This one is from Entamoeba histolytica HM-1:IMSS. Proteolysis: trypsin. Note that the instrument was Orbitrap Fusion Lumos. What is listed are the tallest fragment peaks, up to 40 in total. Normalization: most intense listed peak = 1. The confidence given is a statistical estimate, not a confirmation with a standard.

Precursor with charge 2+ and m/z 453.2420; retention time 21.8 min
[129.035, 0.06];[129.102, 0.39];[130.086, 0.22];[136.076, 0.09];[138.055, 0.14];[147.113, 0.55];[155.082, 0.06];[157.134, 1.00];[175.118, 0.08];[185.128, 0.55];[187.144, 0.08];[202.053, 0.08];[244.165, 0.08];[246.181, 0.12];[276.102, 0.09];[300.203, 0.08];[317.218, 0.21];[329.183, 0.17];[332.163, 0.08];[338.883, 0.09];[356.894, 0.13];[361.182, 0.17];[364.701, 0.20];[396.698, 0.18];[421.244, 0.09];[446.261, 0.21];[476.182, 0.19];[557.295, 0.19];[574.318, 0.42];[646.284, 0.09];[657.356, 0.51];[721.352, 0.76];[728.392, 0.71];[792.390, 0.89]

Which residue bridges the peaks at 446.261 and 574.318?
The residue matching the gap of 128.057 is glutamine (Q), residue mass 128.059.

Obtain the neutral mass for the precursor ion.
904.469 Da, calculated as (m/z − 1.00728) × 2.

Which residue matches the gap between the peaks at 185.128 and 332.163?
A difference of 147.035 is observed; it matches methionine (M) with oxidation, residue mass 147.035.

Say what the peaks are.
[(157.13, "a2"), (792.39, "y7"), (721.35, "y6"), (728.39, "y7-64"), (185.13, "b2"), (147.11, "y1"), (657.36, "y6-64"), (574.32, "y5"), (129.10, "y1-18"), (130.09, "y1-17"), (317.22, "y3"), (446.26, "y4"), (364.70, "y7-64(2+)"), (557.30, "y5-17"), (476.18, "AM[Oxidation]QE internal"), (396.70, "y7(2+)"), (329.18, "y6-64(2+)"), (361.18, "y6(2+)"), (246.18, "y2"), (421.24, "p-64(2+)"), (276.10, "M[Oxidation]Q internal"), (332.16, "b3")]

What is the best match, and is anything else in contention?
LAM[Oxidation]QEAVK (confident, 99%)

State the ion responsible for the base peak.
The ion a2 gives the peak at m/z 157.134; it corresponds to the first 2 residues (LA), charge 1+, minus CO.

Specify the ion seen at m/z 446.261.
That's y4 at m/z 446.261, in other words the last 4 residues (EAVK), charge 1+.